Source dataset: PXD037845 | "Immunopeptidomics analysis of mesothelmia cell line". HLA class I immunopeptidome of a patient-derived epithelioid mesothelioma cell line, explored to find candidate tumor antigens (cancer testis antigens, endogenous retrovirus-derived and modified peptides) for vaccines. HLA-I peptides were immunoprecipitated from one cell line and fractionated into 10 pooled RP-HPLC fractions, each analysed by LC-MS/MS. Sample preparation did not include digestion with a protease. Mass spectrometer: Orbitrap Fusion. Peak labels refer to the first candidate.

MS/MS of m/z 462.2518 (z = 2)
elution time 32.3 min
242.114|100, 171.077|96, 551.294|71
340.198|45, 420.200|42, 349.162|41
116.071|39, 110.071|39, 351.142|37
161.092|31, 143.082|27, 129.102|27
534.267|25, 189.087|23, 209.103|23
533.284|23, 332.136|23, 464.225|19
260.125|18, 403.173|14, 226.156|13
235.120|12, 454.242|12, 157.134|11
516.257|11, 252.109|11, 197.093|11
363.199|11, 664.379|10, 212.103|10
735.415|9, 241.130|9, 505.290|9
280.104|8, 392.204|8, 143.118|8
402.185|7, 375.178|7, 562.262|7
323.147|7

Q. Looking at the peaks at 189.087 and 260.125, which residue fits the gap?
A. That is a gap of 71.038, so it matches alanine (A) (residue mass 71.037).

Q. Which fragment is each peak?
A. 110.071 [H immonium], 161.092 [a_2], 171.077 [b_2-18], 189.087 [b_2], 209.103 [HA internal], 212.103 [PN internal], 242.114 [b_3-18], 252.109 [NH internal], 260.125 [b_3], 323.147 [NHA internal], 340.198 [y_3], 349.162 [PNH internal], 420.200 [PNHA internal], 454.242 [y_4], 534.267 [y_5-17], 551.294 [y_5], 664.379 [y_6], 735.415 [y_7]

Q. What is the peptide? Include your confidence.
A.
1) STALPNHAI (confident, 99%)

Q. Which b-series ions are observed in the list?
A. b2 and b3.

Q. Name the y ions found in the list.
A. y3, y4, y5, y6 and y7.